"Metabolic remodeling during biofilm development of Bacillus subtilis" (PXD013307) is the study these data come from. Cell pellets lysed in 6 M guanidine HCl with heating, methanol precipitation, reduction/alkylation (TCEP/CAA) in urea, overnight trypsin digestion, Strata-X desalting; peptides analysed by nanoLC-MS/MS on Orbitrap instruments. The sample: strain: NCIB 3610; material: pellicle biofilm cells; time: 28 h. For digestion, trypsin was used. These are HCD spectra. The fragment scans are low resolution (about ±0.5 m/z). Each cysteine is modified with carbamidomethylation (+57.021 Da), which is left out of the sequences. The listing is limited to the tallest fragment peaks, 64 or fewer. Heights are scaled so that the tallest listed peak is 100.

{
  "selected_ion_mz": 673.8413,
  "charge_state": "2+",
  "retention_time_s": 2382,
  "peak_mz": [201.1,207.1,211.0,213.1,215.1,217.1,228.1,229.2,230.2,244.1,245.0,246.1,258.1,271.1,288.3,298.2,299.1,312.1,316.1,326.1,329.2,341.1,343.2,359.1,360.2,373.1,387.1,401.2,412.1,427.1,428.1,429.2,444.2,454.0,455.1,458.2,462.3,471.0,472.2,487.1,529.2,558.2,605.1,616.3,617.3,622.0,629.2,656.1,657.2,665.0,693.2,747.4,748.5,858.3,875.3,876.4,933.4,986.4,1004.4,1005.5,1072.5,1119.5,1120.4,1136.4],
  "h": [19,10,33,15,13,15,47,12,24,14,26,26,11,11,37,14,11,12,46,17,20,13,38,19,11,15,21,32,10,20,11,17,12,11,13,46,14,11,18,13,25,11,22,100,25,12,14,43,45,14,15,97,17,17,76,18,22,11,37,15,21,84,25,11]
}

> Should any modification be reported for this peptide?
No, none to report.

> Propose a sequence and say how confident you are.
LNDEQMSQLLR [0.99]

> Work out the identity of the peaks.
m/z 288.3: y2
m/z 401.2: y3
m/z 529.2: y4
m/z 616.3: y5
m/z 747.4: y6
m/z 875.3: y7
m/z 1004.4: y8
m/z 1119.5: y9
m/z 228.1: b2
m/z 343.2: b3
m/z 472.2: b4
m/z 271.1: y2-NH3
m/z 211.0: b2-NH3
m/z 326.1: b3-NH3
m/z 454.0: b4-H2O
m/z 455.1: b4-NH3
m/z 444.2: a4
m/z 665.0: prec-H2O++
m/z 748.5: y6 isotope
m/z 876.4: y7 isotope
m/z 1005.5: y8 isotope
m/z 1120.4: y9 isotope

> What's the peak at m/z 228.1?
The annotation at m/z 228.1 is b2, which stands for the first 2 residues (LN), charge 1+.